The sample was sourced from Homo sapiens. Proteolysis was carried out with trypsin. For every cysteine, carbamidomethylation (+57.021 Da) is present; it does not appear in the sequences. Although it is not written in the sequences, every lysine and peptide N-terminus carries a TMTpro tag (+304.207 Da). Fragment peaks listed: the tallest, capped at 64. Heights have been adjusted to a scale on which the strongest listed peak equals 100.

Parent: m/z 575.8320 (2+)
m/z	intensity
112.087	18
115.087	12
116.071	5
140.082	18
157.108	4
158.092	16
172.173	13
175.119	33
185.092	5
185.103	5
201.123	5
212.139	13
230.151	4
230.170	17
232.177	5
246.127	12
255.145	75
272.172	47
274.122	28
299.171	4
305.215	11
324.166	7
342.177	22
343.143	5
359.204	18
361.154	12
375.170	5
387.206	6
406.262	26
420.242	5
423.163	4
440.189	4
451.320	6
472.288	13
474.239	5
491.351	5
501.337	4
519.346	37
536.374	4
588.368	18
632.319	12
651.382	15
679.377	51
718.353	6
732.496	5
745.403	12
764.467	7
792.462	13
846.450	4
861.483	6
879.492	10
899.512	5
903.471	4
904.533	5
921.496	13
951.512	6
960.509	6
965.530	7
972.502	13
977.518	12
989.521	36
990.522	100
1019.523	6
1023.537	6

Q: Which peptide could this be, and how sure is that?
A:
1. TLCISPR | 0.99

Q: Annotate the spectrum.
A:
mz,ion
112.087,imm R-NH3
157.108,y1-H2O
158.092,y1-NH3
175.119,y1
185.092,internal-SP
201.123,internal-IS
246.127,internal-LC-CO
255.145,y2-NH3
272.172,y2
274.122,internal-LC
305.215,tag ion
342.177,y3-NH3
343.143,internal-CIS-H2O
359.204,y3
361.154,internal-CIS
387.206,internal-LCI
406.262,b1
472.288,y4
474.239,internal-LCIS
491.351,a2
501.337,b2-H2O
519.346,b2
632.319,y5
651.382,a3
679.377,b3
745.403,y6
764.467,a4
792.462,b4
861.483,b5-H2O
879.492,b5

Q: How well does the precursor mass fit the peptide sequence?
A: Expected m/z 575.8323; deviation -0.5 ppm.